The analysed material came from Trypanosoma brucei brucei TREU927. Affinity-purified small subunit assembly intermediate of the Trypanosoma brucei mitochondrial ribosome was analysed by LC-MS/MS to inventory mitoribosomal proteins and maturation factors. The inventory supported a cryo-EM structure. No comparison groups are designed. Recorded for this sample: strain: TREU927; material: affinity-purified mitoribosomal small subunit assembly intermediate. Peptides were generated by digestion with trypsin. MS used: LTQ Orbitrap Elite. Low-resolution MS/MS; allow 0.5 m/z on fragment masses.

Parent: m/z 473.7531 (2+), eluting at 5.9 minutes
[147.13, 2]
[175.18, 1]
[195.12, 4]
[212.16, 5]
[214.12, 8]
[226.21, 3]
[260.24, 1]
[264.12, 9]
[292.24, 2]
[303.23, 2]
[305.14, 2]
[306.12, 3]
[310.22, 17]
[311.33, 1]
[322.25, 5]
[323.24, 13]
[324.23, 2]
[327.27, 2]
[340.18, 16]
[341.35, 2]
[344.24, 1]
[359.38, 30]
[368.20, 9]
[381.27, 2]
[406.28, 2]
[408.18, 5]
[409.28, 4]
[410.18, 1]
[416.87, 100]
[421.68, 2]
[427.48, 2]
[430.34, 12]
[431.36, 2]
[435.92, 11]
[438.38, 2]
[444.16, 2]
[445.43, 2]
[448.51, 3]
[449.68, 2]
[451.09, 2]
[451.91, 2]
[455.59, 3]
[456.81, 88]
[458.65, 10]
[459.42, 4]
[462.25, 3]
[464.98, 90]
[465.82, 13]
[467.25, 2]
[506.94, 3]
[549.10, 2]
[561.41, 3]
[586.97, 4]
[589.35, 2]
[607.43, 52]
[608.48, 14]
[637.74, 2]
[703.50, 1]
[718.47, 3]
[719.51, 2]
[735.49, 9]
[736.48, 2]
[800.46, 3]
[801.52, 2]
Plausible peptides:
* NPQPTVYK | 99%
Mods: none | Calculated monoisotopic mass: 945.4920 Da | Error: -0.4 ppm | Share of listed intensity explained: 62% | Bond coverage: 5 of 7 | Source protein: 60S ribosomal protein L18a (Tb10.70.3510, Q382C4) | Protein positions: 21-28 | Precursor neutral mass: 945.492 Da | Order not fixed by the main ion series: P4-V6
Marked peaks: 147.13 y1 | 195.12 b2-NH3 | 212.16 b2 | 310.22 y2 | 322.25 b3-H2O | 323.24 b3-NH3 | 340.18 b3 | 359.38 y6-H2O^2 | 368.20 y6^2 | 416.87 y7^2 | 464.98 precursor-H2O^2 | 607.43 y5 | 608.48 y5+i | 718.47 y6-NH3 | 719.51 y6-NH3+i | 735.49 y6 | 736.48 y6+i | 800.46 b7 | 801.52 b7+i